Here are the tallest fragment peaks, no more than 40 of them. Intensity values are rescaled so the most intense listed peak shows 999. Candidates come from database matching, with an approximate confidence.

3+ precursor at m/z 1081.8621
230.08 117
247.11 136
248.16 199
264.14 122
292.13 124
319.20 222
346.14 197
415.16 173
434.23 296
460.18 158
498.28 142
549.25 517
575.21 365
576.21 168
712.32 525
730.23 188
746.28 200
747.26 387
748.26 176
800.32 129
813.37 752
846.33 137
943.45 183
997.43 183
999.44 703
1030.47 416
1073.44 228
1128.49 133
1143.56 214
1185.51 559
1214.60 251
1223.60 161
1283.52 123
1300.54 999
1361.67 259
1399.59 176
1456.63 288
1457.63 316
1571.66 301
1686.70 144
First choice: SLTGHSQAINDVSISSDGLFALSGSWDHSVR, 60%
Observed mass: 3242.564 Da
Fragment assignments:
  498.28 y4+
  943.45 y8+
  1030.47 y9+
  1143.56 y10+
  1214.60 y11+
  1223.60 b12+
  1361.67 y12+
Probable second peptide in the scan: QYANDNGVDGEWTYDDATK [z=2] - y2+ 248.16, b2+ 292.13, y3+ 319.20, y4+ 434.23, y5+ 549.25, y6+ 712.32, y7+ 813.37, y8+ 999.44, y9+ 1128.49, y10+ 1185.51, y11+ 1300.54, y13+ 1456.63

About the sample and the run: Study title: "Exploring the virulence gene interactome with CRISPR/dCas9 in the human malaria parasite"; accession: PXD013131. Taxonomy: Plasmodium falciparum 3D7. Sample conditions: strain: 3D7. The peptides result from digestion with trypsin. Measured on Q Exactive HF-X (HCD).